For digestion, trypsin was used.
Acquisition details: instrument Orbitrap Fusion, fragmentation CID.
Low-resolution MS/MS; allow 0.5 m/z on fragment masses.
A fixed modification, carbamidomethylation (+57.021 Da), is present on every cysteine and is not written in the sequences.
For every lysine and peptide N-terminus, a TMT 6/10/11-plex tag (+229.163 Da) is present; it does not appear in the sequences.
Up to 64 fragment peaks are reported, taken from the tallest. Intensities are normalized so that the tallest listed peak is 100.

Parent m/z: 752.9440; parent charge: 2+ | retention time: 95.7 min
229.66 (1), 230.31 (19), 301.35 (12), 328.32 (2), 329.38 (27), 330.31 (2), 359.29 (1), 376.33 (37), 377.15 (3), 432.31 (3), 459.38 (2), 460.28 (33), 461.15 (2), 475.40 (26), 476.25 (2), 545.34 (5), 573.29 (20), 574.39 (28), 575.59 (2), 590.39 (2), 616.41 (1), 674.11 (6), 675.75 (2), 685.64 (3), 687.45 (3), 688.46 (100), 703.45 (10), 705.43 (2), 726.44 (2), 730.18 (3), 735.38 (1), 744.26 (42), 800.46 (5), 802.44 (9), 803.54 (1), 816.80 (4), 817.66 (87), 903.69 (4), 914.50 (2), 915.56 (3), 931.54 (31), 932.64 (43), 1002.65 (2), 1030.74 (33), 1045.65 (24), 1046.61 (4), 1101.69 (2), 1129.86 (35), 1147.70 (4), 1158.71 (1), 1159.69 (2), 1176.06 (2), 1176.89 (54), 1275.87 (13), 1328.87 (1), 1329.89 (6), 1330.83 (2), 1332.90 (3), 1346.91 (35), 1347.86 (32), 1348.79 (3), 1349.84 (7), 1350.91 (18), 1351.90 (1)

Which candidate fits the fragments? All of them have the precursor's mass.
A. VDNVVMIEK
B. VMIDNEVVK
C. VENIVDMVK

(B)

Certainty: almost certain
Peak labels: a1 = 301.35, b1 = 329.38, y1 = 376.33, y1 iso1 = 377.15, a2 = 432.31, b2 = 460.28, b2 iso1 = 461.15, y2 = 475.40, y2 iso1 = 476.25, a3 = 545.34, b3 = 573.29, y3 = 574.39, y4-H2O = 685.64, b4 = 688.46, y4 = 703.45, precursor-H2O++ = 744.26, y5-NH3 = 800.46, b5 = 802.44, b5 iso1 = 803.54, y5 = 817.66, y6-NH3 = 915.56, b6 = 931.54, y6 = 932.64, a7 = 1002.65, b7 = 1030.74, y7 = 1045.65, y7 iso1 = 1046.61, b8 = 1129.86, y8 = 1176.89